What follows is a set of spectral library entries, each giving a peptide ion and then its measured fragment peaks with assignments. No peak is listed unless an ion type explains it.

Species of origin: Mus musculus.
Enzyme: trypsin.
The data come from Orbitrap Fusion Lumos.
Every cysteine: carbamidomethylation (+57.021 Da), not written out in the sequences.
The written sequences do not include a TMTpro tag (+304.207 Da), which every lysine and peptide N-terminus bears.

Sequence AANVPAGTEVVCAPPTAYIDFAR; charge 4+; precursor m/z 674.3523
[120.080, 34] "immonium F", [136.075, 19] "immonium Y", [169.097, 10] "internal PA", [175.118, 22] "y1", [226.118, 12] "internal PAG", [270.145, 42] "internal PTA"
[305.214, 34] "tag ion", [376.251, 26] "b1", [384.187, 34] "y6-NH3(2+)", [393.224, 25] "y3", [447.287, 26] "b2", [456.208, 11] "internal PAGTE"
[533.335, 11] "a3", [561.330, 100] "b3", [632.404, 20] "a4", [660.398, 60] "b4", [784.397, 11] "y6", [855.434, 12] "y7"
[956.479, 14] "y8", [1053.532, 33] "y9", [1150.585, 25] "y10"
Conf.: 99%